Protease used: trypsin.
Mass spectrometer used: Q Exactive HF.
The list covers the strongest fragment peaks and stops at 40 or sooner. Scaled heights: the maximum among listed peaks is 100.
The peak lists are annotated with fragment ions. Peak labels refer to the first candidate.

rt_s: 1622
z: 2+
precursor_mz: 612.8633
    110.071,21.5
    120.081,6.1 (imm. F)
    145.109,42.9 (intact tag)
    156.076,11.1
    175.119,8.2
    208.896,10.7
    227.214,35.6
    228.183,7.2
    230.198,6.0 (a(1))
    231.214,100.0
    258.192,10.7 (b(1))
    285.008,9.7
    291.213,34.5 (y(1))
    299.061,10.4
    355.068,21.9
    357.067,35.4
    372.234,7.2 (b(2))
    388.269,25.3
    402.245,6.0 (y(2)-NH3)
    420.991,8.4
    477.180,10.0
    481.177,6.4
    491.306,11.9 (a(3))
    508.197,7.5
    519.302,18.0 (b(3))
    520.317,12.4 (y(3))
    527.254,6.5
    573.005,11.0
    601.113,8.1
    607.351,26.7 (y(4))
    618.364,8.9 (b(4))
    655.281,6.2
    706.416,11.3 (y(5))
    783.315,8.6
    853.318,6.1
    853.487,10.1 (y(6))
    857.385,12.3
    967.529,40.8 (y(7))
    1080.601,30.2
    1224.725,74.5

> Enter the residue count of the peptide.
A total of 8 residues.

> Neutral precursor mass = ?
1223.712 Da, i.e. (m/z − 1.00728) × 2.

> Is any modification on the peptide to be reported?
Yes, it carries an iTRAQ 4-plex tag on the N-terminus and an iTRAQ 4-plex tag on K8.

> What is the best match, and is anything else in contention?
[+144.1021]-INFVSTQK[+144.1021] [confident, 99%]